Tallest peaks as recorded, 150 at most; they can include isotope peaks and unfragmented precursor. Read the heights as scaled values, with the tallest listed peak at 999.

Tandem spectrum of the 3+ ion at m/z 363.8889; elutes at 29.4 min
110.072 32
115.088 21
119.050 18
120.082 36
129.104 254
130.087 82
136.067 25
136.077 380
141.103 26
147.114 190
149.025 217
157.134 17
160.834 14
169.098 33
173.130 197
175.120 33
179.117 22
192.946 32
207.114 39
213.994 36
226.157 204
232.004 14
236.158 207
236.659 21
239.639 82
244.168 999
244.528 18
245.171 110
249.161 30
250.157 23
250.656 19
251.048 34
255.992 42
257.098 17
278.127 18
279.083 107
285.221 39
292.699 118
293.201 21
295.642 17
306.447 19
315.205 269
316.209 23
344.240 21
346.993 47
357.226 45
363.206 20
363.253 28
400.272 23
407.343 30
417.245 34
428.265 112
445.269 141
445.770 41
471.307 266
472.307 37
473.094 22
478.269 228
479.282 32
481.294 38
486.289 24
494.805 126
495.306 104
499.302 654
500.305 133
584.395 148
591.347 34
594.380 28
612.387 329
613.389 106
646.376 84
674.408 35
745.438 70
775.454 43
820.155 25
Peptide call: TVRAALYAPK
Chance of being right: 0.99
PTMs: none; Formula: C50H84N14O13; Calculated monoisotopic mass: 1088.6342 Da; Organism: Homo sapiens; Residues the ladder does not order: none
Explained peaks: y1-H2O+ 129.104 | y1-NH3+ 130.087 | imm(Y) 136.077 | internal AP-CO 141.103 | y1+ 147.114 | internal AP 169.098 | a2+ 173.130 | b3++ 179.117 | y2-H2O+ 226.157 | y4++ 239.639 | y2+ 244.168 | y2+ isotope 245.171 | b5++ 250.157 | y3+ 315.205 | y3+ isotope 316.209 | b3+ 357.226 | a4+ 400.272 | b4+ 428.265 | y8++ 445.269 | y8++ isotope 445.770 | a5+ 471.307 | a5+ isotope 472.307 | y4+ 478.269 | b5-H2O+ 481.294 | y9-NH3++ 486.289 | y9++ 494.805 | y9++ isotope 495.306 | b5+ 499.302 | b5+ isotope 500.305 | a6+ 584.395 | b6-H2O+ 594.380 | b6+ 612.387 | b6+ isotope 613.389 | b7+ 775.454

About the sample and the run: Sample species: Homo sapiens. The digesting enzyme was trypsin. MS/MS fragmentation: HCD.